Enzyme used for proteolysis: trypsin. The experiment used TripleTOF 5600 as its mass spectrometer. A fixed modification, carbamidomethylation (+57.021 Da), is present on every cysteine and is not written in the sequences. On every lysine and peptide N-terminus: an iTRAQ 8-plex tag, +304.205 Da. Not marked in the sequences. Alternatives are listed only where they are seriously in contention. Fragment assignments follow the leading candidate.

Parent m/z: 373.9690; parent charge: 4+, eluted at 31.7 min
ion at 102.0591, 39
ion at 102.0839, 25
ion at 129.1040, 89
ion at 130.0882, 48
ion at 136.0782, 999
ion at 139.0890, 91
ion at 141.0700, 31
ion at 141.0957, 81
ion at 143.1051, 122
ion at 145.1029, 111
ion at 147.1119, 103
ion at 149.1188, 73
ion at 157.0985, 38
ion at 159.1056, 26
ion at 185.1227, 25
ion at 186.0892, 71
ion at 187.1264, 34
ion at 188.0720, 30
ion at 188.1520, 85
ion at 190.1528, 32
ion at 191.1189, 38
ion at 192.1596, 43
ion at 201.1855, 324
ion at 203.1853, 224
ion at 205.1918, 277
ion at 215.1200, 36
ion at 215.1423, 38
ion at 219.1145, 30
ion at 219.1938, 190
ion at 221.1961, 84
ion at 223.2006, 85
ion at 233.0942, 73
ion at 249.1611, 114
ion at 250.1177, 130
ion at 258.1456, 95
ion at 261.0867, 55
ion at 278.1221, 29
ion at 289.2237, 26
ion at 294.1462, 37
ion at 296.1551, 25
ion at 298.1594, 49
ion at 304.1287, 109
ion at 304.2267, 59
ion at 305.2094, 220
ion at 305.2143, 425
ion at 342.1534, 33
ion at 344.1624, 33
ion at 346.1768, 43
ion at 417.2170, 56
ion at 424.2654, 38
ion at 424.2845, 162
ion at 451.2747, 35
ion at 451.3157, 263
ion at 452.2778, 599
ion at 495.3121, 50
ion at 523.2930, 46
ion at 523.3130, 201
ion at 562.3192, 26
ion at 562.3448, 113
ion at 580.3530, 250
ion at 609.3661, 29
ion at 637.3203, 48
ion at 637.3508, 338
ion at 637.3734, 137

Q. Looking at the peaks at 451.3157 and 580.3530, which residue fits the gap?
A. Taking the difference yields 129.0373, in agreement with glutamate (E), residue mass 129.0426.

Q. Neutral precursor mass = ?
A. First m/z − 1.00728, then × 4: 1491.847 Da.

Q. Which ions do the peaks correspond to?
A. 451.3157 y1 +K; 580.3530 y2 +E; 452.2778 b1 +F; 523.3130 b2 +A; 637.3508 b3 +N; 562.3448 y2-18; 424.2845 a1; 495.3121 a2; 609.3661 a3; 136.0782 imm. Y; 305.2094 cleaved tag

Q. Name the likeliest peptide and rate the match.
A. FANYIEK (98%)

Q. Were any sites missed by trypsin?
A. None were missed.